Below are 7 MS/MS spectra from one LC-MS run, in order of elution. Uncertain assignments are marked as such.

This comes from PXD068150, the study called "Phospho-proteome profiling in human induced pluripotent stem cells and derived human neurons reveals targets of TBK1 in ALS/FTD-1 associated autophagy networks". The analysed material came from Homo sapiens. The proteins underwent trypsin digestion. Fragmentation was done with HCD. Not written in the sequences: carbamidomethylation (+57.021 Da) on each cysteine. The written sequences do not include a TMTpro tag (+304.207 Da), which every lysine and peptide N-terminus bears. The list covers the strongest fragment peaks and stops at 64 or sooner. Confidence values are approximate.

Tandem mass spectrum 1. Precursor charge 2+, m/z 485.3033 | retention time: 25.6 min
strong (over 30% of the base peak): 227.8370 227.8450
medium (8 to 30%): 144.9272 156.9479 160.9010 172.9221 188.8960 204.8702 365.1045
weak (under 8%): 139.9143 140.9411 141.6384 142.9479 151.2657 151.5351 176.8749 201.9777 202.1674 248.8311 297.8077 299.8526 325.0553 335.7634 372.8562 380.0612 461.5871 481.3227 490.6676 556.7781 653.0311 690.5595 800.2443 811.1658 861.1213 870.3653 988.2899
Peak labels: none
Putative peptide: unassigned

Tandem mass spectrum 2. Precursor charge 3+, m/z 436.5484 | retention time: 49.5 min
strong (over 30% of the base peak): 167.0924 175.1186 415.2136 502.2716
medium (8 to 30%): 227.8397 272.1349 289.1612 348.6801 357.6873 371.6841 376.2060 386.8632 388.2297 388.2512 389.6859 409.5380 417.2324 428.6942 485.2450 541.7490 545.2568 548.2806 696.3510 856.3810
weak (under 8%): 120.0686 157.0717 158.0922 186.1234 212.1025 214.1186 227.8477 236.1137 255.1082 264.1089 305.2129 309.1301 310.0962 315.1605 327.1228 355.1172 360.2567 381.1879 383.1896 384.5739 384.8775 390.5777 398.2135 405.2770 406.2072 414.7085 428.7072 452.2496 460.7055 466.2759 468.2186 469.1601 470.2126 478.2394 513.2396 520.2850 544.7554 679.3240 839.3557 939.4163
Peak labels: none
Putative peptide: no confident match

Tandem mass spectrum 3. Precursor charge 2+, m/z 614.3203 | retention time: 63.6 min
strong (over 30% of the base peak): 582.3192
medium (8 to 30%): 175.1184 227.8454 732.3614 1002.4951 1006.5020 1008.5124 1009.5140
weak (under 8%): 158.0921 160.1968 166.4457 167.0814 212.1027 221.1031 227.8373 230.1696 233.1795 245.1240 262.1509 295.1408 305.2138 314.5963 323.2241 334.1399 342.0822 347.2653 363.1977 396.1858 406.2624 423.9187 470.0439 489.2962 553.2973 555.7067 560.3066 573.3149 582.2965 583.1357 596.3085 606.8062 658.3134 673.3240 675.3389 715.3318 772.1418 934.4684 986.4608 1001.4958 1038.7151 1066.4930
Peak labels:
175.1184,y1 +R
262.1509,y2 +S
363.1977,y3 +T
675.3389,y6 +PNT
406.2624,b1 +T
553.2973,b2 +M(+15.99)
158.0921,y1-NH3
245.1240,y2-NH3
658.3134,y6-NH3
489.2962,b2-CH4SO
582.3192,parent-CH4SO++
305.2138,cleaved tag
Putative peptide: TM(+15.99)PNTTSR
Confidence: moderate, 80%

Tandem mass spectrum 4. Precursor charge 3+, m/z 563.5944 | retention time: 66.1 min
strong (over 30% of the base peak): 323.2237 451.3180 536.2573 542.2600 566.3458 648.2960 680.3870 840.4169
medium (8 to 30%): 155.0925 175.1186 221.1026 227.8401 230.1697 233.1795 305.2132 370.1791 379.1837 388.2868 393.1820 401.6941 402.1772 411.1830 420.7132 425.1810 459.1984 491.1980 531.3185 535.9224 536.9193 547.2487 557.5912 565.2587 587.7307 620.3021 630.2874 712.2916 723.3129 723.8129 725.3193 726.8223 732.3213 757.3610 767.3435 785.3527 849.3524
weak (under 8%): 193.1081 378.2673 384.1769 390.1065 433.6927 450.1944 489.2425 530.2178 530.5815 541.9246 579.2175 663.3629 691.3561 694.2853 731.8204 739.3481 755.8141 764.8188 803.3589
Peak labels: none
Putative peptide: no reliable match

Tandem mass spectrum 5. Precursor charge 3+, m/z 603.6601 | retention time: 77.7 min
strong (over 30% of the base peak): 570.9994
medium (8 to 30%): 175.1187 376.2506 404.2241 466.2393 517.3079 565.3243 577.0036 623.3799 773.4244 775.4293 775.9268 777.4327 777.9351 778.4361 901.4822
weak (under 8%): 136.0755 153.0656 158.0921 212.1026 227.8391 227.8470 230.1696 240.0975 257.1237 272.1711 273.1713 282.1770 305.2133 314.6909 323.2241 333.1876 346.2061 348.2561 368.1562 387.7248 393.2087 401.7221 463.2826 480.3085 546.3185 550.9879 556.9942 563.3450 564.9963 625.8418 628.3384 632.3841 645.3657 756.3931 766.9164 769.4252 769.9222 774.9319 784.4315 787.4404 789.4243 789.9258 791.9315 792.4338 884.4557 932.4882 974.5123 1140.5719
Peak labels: none
Putative peptide: unidentified

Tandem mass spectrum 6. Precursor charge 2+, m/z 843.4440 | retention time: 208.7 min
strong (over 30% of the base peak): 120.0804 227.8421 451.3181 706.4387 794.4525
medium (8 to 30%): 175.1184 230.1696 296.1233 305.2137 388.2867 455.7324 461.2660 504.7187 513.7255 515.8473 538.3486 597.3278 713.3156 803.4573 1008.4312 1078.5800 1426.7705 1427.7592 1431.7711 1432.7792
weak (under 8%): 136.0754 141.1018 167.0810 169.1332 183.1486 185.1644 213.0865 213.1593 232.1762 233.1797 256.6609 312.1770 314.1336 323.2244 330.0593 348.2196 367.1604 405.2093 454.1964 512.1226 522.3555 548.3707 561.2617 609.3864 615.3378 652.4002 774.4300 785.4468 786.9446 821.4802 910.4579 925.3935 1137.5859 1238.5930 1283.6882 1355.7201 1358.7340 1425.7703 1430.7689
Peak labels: none
Putative peptide: no peptide assigned

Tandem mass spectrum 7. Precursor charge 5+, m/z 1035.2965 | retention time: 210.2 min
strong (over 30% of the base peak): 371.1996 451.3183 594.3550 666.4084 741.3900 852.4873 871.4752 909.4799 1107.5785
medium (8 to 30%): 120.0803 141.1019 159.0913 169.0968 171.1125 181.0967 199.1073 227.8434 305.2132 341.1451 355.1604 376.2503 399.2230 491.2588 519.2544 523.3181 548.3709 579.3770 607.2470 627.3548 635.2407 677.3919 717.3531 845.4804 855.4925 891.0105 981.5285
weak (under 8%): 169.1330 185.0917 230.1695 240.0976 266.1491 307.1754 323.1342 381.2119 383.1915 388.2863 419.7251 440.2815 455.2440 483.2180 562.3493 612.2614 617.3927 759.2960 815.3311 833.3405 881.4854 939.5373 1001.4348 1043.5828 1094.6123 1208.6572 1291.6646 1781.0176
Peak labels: none
Putative peptide: no reliable match